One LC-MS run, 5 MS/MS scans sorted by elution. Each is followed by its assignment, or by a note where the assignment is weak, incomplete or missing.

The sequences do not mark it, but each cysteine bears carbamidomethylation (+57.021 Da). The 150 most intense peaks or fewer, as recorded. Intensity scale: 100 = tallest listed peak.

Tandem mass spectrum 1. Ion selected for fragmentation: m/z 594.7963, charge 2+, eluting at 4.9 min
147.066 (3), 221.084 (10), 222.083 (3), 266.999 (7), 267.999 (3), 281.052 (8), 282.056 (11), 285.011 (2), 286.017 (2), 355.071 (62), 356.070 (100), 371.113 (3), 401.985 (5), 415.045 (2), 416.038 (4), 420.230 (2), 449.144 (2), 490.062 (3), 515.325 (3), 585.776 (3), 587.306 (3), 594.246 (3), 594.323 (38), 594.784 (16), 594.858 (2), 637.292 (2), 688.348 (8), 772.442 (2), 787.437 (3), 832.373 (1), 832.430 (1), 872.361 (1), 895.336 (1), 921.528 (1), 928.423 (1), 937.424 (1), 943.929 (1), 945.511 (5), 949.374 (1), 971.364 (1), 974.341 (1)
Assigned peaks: y6 (587.306), y8 (787.437), y10 (945.511), b10-H2O (937.424)
Top hit: ENGTVTAPNASK
Certainty: tentative

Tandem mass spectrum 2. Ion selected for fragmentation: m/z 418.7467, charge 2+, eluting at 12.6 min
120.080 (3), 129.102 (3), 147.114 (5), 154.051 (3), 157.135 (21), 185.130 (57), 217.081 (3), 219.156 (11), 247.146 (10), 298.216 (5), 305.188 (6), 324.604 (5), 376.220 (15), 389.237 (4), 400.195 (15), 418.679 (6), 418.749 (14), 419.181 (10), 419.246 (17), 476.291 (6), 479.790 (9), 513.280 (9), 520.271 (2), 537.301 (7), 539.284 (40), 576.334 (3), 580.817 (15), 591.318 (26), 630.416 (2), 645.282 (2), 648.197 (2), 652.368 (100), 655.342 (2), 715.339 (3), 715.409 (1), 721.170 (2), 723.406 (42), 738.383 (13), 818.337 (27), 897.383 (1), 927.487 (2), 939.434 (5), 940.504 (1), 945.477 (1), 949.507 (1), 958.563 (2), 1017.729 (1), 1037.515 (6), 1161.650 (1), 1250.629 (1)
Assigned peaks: y1 (147.114), y3 (305.188), y4 (376.220), y5 (539.284), y6 (652.368), y7 (723.406), b2 (185.130), b3 (298.216), y1-H2O (129.102), a2 (157.135), parent++ (418.749)
Top hit: LALYASAK
Certainty: good
Mods: none
Calculated monoisotopic mass: 835.4804 Da
Residues the ladder does not order: S6-A7

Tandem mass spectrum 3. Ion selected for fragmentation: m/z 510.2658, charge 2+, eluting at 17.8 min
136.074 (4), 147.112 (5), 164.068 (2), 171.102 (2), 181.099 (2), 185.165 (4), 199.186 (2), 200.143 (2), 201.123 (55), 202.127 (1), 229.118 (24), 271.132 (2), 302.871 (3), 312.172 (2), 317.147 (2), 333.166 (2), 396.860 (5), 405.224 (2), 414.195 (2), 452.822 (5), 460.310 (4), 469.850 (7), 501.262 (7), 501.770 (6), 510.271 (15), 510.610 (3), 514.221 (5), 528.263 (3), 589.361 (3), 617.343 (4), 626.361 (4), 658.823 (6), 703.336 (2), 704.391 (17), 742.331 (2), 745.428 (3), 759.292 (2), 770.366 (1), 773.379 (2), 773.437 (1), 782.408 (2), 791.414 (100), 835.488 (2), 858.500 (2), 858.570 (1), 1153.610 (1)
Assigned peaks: y1 (147.112), y4 (460.310), y5 (589.361), y6 (704.391), y7 (791.414), b2 (229.118), b7-H2O (742.331), a2 (201.123), parent-H2O++ (501.262), a2 13C (202.127)
Top hit: DLSDESIIK
Certainty: fair

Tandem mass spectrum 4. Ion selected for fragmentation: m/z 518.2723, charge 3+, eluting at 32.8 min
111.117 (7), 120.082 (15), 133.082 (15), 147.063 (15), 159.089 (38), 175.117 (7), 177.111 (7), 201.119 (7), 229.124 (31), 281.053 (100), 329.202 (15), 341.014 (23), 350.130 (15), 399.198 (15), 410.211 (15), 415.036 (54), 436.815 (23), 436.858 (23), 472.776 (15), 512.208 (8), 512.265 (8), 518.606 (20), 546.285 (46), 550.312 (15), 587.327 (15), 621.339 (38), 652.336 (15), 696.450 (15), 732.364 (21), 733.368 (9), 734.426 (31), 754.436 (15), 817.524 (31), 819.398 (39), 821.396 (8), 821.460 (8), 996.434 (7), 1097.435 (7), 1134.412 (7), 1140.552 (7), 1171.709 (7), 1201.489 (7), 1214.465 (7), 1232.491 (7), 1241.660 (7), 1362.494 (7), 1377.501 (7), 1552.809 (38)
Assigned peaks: y4 (546.285), y5 (732.364), y6 (819.398), b6 (621.339), b7 (734.426), b8 (821.460), parent (1552.809), immonium F (120.082), y5 13C (733.368)
Top hit: HLLDAALSWFSHR
Certainty: good
Mods: none
Calculated monoisotopic mass: 1551.7946 Da
Residues the ladder does not order: H1-A6, F10-R13

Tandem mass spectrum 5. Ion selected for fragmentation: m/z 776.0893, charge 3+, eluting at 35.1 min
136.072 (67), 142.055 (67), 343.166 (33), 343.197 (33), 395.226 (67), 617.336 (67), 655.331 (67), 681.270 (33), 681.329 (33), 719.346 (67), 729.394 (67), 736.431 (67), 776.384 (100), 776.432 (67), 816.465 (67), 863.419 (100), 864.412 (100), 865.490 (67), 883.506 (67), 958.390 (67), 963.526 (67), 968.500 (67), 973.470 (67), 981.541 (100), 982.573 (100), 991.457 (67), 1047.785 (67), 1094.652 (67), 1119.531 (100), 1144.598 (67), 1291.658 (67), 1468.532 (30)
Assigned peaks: y6 (719.346), y8 (863.419), y9 (991.457), y10 (1119.531), b11 (1094.652), y9-H2O (973.470)
Top hit: IPALTEISGVILQQSGSDQELK
Certainty: tentative

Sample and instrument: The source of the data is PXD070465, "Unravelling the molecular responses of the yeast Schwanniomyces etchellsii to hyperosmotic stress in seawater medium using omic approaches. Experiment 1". The proteins were cleaved with trypsin. Mass spectrometer used: TripleTOF 6600+.